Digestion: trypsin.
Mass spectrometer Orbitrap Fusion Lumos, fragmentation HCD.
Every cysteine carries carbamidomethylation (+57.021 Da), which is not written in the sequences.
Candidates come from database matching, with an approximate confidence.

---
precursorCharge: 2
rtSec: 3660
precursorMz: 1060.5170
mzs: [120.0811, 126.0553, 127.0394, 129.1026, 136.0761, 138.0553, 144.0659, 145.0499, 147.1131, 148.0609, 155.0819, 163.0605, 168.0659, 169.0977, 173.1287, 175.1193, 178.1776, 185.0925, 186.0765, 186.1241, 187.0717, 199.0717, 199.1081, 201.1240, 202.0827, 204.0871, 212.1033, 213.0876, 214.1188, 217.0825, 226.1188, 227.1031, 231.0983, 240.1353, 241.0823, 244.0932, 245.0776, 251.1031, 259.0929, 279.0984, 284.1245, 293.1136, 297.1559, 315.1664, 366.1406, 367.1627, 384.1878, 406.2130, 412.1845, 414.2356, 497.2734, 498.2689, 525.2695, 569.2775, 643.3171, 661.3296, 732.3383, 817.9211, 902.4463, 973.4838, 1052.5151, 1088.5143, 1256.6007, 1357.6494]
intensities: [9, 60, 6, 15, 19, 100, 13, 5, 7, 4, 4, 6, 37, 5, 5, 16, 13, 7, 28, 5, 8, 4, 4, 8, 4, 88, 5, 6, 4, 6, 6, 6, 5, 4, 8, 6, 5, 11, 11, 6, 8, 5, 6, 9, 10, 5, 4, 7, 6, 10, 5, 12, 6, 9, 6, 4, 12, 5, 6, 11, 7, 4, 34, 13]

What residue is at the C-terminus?
Lysine, i.e. K.

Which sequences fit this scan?
IRIS(ph)NVTPADAGIYYCVK
P(correct): 0.90
Could also be: IRISNVT(ph)PADAGIYYCVK [0.10]
The site of the modification is ambiguous.

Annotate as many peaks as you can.
147.1131 y1, 406.2130 y3, 569.2775 y4, 732.3383 y5, 902.4463 y7, 973.4838 y8, 1088.5143 y9, 1256.6007 y11, 1357.6494 y12, 129.1026 y1-H2O, 136.0761 imm Y

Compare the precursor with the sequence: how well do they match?
The theoretical m/z is 1060.5159, which gives an error of +1.0 ppm.

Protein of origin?
Tyrosine-protein phosphatase non-receptor type substrate 1 (Sirpa, P97797, Mus musculus), residues 106 to 123.

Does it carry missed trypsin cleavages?
The peptide has 1, after R2.